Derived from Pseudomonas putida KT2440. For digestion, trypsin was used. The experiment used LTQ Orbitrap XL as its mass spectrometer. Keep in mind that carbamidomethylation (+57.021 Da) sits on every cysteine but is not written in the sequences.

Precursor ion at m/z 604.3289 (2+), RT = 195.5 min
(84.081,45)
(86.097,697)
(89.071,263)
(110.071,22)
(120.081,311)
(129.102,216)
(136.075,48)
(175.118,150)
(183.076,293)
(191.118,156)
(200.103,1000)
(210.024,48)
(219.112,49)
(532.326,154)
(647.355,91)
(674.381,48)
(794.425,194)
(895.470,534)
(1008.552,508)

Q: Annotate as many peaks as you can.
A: 175.118 y1 | 532.326 y4 | 647.355 y5 | 794.425 y6 | 895.470 y7 | 1008.552 y8 | 200.103 b2 | 183.076 b2-NH3 | 86.097 imm(L/I) | 120.081 imm(F)

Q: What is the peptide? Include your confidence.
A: AQITFDILMR
Match confidence: 0.99
Other contenders: -

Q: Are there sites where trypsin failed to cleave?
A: No, none.

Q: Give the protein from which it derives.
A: Arginine N-succinyltransferase, subunit alpha (astA-II, Q88EI2), residues 233 to 242.

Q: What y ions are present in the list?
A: y1, y4, y5, y6, y7 and y8.